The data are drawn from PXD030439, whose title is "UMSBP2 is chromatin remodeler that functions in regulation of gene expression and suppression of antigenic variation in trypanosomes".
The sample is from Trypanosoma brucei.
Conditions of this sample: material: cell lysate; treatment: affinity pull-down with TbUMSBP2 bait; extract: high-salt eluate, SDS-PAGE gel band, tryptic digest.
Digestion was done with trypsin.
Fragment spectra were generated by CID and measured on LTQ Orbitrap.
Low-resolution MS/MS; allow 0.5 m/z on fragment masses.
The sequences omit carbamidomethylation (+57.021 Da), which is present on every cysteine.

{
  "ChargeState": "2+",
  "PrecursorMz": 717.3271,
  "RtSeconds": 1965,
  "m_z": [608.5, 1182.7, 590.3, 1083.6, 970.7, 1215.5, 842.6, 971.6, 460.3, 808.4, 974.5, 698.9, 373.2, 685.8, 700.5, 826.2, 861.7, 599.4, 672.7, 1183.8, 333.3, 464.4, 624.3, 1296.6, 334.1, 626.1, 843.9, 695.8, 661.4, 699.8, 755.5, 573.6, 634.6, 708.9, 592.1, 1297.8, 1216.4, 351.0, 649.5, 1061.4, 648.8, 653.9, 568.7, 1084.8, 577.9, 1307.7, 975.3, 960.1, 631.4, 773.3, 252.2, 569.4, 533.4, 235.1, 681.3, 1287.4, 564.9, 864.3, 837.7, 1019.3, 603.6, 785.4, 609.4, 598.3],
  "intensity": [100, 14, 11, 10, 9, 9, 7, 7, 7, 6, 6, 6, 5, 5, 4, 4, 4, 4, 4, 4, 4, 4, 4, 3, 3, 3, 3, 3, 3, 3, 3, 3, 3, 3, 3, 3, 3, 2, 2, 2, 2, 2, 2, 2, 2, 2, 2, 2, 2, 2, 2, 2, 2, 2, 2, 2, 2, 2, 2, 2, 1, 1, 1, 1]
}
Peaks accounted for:
- y4, 533.4
- y5, 590.3
- y6, 661.4
- y7, 808.4
- y10, 1215.5
- y10++, 608.5
- b5, 626.1
- b6-H2O, 755.5
- y10 isotope, 1216.4
Best match: SMPFYFAGEQEK - 99%
Mods: none
Precursor mass error: +4.4 ppm
Cleavages seen: 5 of 11
Organism: Trypanosoma brucei
Neutral mass: 1432.640 Da